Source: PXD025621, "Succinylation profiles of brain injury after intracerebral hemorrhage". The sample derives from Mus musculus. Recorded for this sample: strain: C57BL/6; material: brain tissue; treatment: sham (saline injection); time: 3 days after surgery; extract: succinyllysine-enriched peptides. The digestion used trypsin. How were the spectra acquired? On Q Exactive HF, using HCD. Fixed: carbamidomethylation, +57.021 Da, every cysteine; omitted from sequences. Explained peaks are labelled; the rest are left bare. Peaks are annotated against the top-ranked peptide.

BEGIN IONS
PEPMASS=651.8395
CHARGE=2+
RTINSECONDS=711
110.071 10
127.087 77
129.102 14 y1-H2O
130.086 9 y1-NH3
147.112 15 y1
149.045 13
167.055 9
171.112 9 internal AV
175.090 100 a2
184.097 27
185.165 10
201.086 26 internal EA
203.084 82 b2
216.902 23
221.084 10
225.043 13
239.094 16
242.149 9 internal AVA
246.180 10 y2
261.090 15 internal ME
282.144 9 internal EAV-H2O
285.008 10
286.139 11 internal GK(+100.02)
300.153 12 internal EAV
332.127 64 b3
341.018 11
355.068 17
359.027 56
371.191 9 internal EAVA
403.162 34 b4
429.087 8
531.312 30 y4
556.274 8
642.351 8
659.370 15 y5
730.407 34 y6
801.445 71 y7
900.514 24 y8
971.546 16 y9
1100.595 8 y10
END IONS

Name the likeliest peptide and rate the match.
  AMEAVAAQGK(+100.02)VK: confident, 99%

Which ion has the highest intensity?
The annotation at m/z 175.090 is a2, which stands for the first 2 residues (AM), charge 1+, minus CO.

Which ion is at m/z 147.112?
That peak, m/z 147.112, is y1: the last residue (K), charge 1+.